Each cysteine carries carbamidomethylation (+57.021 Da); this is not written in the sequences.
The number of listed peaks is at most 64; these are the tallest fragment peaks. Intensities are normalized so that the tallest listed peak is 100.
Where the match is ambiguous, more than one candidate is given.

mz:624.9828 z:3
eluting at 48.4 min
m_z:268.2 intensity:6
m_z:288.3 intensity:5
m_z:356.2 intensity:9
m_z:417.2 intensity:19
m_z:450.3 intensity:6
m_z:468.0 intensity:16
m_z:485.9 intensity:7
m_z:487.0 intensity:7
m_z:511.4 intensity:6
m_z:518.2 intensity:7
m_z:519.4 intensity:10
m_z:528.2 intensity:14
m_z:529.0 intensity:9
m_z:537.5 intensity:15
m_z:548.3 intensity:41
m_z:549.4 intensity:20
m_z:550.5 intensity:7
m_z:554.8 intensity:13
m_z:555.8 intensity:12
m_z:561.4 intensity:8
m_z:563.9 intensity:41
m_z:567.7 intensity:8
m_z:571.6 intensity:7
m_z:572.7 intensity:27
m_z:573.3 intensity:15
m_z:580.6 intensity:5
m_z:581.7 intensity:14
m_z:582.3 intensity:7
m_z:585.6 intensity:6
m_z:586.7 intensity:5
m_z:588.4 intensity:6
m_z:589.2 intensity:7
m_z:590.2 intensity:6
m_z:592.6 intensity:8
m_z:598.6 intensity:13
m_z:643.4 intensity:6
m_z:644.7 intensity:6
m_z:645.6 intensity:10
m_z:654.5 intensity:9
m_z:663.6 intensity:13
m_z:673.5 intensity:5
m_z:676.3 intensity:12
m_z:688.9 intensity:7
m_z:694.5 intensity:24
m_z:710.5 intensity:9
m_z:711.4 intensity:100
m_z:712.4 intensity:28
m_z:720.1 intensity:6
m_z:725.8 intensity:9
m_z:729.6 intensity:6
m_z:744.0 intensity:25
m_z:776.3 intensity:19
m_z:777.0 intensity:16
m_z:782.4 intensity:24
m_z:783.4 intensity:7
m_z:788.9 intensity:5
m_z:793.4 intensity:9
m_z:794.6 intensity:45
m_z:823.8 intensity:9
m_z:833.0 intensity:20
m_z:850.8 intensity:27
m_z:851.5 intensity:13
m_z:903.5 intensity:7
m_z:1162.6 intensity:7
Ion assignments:
288.3 → y2
417.2 → y3
548.3 → y4
711.4 → y5
782.4 → y6
485.9 → y8^2
694.5 → y12^2
744.0 → y13^2
794.6 → y14^2
850.8 → y15^2
729.6 → b7
903.5 → b9
1162.6 → b12
581.7 → b12^2
663.6 → b13^2
793.4 → b15^2
563.9 → y10-H2O^2
268.2 → b3-H2O
537.5 → b11-H2O^2
654.5 → b13-H2O^2
356.2 → y5^2 or b7-H2O^2
572.7 → y10^2 or b12-H2O^2
549.4 → y4 iso1
712.4 → y5 iso1
783.4 → y6 iso1
First choice: ATLTVDKSSSTAYMELR (confidence 0.95)
Mods: none
Calculated monoisotopic mass: 1871.9299 Da
Precursor mass error: -1.8 ppm
Intensity explained: 60%
Cleavages seen: 11 of 16
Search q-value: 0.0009
Stretches of unproven order: A1-T2, D6-K7, S10-T11, L16-R17

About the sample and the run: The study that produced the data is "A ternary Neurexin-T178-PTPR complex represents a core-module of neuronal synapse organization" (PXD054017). Organisms in this study: Mus musculus and Rattus norvegicus. Conditions of this sample: material: brain membrane fraction; treatment: affinity purification with anti-NRX3; method: Orbitrap Elite, CID top10. Digestion protease: trypsin. Fragmentation by CID. Fragment m/z values are accurate only to about 0.5.